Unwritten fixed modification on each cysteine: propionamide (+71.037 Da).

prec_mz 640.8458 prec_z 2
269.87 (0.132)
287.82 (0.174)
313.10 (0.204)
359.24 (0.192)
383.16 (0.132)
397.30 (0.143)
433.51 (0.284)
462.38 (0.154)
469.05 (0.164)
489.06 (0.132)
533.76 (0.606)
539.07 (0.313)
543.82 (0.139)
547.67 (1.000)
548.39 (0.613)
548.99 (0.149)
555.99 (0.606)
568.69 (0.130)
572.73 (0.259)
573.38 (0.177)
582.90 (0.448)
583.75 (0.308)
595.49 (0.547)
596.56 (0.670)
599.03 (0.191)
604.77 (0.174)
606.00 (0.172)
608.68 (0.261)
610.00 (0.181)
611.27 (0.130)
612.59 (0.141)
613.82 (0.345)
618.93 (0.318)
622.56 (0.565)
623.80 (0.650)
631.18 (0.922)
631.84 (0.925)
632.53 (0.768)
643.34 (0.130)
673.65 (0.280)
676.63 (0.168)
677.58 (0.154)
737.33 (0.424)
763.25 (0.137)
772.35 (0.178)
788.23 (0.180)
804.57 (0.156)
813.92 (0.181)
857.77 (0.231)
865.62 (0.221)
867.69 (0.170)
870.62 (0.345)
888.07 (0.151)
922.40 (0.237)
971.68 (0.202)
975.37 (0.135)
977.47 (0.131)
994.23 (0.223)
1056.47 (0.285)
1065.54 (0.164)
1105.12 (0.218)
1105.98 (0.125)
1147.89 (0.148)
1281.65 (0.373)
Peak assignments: b4 359.24, y3 397.30, y7++ 433.51, y10++ 547.67, prec-H2O++ 631.84, y6 737.33, y7 865.62, y8 922.40, b10 971.68
Call: ADTAGKLNLSYK
Probability correct: 98%
Mods: none; Chemical formula: C56H93N15O19; Precursor error: -0.1 ppm; Bonds covered: 6 of 11; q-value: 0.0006; Taxon: Desulfovibrio falkowii

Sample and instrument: The analysed material came from Desulfovibrio falkowii. Sample conditions: strain: G11 (DSM 7057); material: cells; medium: heterotrophic (acetate/H2/CO2/sulphate); time: late exponential phase. For digestion, trypsin was used. Spectra from LTQ Orbitrap, fragmentation method CID. MS2 resolution: low (0.5 m/z tolerance).